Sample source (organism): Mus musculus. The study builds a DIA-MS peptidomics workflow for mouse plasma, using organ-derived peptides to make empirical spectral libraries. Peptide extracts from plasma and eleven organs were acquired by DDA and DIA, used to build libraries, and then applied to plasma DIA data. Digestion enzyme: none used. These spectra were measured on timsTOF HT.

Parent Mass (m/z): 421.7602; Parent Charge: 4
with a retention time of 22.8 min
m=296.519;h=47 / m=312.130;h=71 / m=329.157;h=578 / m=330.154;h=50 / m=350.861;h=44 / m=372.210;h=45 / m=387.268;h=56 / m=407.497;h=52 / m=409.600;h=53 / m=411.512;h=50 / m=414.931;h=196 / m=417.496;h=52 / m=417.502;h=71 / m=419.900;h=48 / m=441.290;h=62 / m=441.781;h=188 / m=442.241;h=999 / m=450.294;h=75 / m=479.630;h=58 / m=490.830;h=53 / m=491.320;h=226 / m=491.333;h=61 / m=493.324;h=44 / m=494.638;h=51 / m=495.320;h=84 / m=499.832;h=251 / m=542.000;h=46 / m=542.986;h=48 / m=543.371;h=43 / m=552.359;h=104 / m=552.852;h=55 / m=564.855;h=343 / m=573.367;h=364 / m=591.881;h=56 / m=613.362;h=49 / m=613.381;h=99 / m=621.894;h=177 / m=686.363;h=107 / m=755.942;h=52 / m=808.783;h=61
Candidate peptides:
- RGDLPFVVTRRIVR (99%)
Modified residues: none; Formula: C75H130N26O18; Share of listed intensity explained: 79%; Bond coverage: 7 of 13; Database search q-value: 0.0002; Source protein: Myosin-9 (Myh9, Q8VDD5); Residues: 1923-1936; Observed mass: 1683.012 Da; Order not fixed by the main ion series: R1-D3, V8-R10, I12-R14
Fragment assignments:
  312.130 b3-NH3
  329.157 b3
  387.268 y3
  414.931 y10^3
  417.502 p-NH3^4
  441.290 y7-H2O^2
  441.781 y7-NH3^2
  442.241 b4
  450.294 y7^2
  490.830 y8-H2O^2
  491.320 y8-NH3^2
  491.333 y8-H2O^2+i
  499.832 y8^2
  543.371 y4
  564.855 y9-NH3^2
  573.367 y9^2
  613.381 y10-NH3^2
  621.894 y10^2
  686.363 b6
  755.942 y13-NH3^2